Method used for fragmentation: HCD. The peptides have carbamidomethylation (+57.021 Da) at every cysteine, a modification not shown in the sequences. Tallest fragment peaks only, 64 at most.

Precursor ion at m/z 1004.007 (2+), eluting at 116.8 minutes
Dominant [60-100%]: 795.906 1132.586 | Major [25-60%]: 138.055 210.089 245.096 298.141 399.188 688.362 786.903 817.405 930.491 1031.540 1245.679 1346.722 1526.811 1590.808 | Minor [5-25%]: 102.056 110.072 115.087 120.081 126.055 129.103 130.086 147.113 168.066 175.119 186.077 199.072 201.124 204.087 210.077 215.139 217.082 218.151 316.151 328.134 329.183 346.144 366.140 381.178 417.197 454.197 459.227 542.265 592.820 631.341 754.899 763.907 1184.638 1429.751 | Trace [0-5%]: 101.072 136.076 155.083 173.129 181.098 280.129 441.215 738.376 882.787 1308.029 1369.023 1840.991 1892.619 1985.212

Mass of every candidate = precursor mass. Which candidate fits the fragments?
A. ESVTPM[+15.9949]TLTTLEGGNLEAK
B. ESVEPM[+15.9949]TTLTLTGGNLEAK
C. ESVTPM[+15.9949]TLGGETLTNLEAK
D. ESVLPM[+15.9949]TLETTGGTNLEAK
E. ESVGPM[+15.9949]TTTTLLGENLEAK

Result: A, ESVTPM[+15.9949]TLTTLEGGNLEAK. The number of matched b and y ions is 15 for A, 6 for B, 10 for C, 4 for D and 4 for E.

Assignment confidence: 99%
Assignments: {"a1": 102.056, "y1-H2O": 129.103, "y1-NH3": 130.086, "y1": 147.113, "b2-H2O": 199.072, "y2-NH3": 201.124, "internal TL": 215.139, "b2": 217.082, "y2": 218.151, "internal PM[+15.9949]": 245.096, "b3-H2O": 298.141, "b3": 316.151, "internal TPM[+15.9949]-H2O": 328.134, "y3-H2O": 329.183, "internal TPM[+15.9949]": 346.144, "b4-H2O": 399.188, "b4": 417.197, "internal PM[+15.9949]TL": 459.227, "y6": 631.341, "y7": 688.362, "y14-H2O++": 738.376, "y15-CH4SO++": 763.907, "y15-H2O++": 786.903, "y15++": 795.906, "y8": 817.405, "y9": 930.491, "y10": 1031.540, "y11": 1132.586, "y12": 1245.679, "y13": 1346.722, "y14-CH4SO": 1429.751, "y15-CH4SO": 1526.811, "y15": 1590.808}